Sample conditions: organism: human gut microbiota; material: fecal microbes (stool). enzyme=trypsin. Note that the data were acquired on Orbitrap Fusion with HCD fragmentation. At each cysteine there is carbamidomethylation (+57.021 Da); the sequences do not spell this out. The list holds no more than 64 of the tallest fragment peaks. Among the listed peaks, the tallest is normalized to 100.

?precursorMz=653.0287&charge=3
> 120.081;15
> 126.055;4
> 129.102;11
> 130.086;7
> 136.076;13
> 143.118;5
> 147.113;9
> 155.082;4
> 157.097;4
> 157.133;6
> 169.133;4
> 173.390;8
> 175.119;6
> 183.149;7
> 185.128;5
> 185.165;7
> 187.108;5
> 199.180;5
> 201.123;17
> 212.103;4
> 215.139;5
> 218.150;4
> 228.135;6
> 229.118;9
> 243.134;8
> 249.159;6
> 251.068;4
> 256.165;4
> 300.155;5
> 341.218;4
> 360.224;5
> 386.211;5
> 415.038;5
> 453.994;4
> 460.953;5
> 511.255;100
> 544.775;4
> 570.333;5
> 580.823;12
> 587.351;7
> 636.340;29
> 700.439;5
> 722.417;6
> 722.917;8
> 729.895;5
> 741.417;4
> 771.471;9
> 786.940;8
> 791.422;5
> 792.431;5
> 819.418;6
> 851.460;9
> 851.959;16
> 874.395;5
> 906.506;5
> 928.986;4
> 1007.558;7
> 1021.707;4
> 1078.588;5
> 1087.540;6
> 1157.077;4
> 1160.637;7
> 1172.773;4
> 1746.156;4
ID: unknown
Precursor neutral mass: 1956.064 Da